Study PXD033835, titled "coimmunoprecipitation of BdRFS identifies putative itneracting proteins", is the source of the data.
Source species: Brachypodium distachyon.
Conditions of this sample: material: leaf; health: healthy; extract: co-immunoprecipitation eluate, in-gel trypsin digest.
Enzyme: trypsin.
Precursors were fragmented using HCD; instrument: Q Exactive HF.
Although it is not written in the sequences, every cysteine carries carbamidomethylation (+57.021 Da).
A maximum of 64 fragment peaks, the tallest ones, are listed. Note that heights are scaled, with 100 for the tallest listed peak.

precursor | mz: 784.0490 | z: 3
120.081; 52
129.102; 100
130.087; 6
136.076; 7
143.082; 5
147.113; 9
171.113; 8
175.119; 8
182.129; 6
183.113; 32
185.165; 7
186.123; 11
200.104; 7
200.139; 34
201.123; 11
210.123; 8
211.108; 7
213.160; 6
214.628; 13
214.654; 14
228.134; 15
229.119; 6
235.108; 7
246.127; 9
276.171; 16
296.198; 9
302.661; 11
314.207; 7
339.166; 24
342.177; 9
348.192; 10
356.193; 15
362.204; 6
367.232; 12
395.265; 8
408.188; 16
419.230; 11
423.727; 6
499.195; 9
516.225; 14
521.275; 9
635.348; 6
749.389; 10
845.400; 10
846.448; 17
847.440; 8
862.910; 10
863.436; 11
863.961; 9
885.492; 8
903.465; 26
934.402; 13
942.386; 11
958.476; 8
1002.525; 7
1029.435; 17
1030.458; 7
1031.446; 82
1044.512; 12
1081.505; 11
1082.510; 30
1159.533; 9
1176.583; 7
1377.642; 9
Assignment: AAAQTEDGPCVTFVGPGGAGNFVK (very likely)
Modified residues: only the fixed ones
Chemical formula: C102H156N28O34S
Calculated mass: 2349.1059 Da
Precursor error: +8.2 ppm
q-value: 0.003
Protein: 6-phosphogluconate dehydrogenase, decarboxylating (BRADI_1g54350v3, A0A2K2DRD6)
Residues: 257-280
Residues the ladder does not order: A3-Q4, T5-F13, A19-V23
Assigned peaks: 147.11: y1; 635.35: y6; 749.39: y8; 846.45: y9; 423.73: y9^2; 903.47: y10; 1002.53: y11; 143.08: b2; 342.18: b4; 129.10: y1-H2O; 130.09: y1-NH3; 186.12: a3; 120.08: F immonium